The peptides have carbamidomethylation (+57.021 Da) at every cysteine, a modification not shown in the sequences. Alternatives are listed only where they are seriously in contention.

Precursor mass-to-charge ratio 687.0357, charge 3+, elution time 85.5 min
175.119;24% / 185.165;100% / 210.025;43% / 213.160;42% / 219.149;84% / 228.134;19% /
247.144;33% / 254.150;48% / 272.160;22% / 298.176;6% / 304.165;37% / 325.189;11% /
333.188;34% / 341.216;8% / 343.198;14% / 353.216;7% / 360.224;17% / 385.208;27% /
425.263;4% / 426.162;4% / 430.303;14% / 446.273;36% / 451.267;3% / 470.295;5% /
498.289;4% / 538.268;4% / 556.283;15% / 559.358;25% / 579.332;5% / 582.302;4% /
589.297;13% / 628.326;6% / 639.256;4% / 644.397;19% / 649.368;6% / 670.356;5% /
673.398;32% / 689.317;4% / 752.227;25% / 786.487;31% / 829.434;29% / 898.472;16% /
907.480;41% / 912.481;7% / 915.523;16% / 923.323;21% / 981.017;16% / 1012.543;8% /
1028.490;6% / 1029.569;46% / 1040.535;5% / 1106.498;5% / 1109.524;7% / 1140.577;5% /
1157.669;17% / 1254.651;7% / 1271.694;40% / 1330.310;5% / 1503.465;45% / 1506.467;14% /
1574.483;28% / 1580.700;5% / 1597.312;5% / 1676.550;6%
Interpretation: VFGVGDNVNKNELNLIASR (confident, 99%)
PTMs: none; Theoretical neutral mass: 2058.0858 Da; Error: -0.3 ppm; Matched intensity: 45%; Bonds covered: 13 of 18; Protein match: C3/C5 convertase (si:ch1073-280e3.1, A0A1S3NRD5); Organism: Salmo salar; Peptide ends: one end was not made by the enzyme
Marked peaks:
| m/z | ion |
|---|---|
| 219.149 | a2 |
| 254.150 | internal IAS-H2O |
| 1029.569 | y9 |
| 1271.694 | y11 |
| 304.165 | b3 |
| 446.273 | y4 |
| 333.188 | y3 |
| 247.144 | b2 |
| 673.398 | y6 |
| 786.487 | y7 |
| 559.358 | y5 |
| 175.119 | y1 |
| 272.160 | internal IAS |
| 1157.669 | y10 |
| 915.523 | y8 |
| 898.472 | y17-NH3^2 |
| 341.216 | internal LNL |
| 1012.543 | y9-NH3 |
| 579.332 | y10^2 |
| 689.317 | b7 |

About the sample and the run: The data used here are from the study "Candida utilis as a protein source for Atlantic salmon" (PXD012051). In terms of species, the sample is from Salmo salar. Recorded for this sample: material: blood plasma. Digestion enzyme: trypsin. The mass spectrometer used for acquisition was Q Exactive.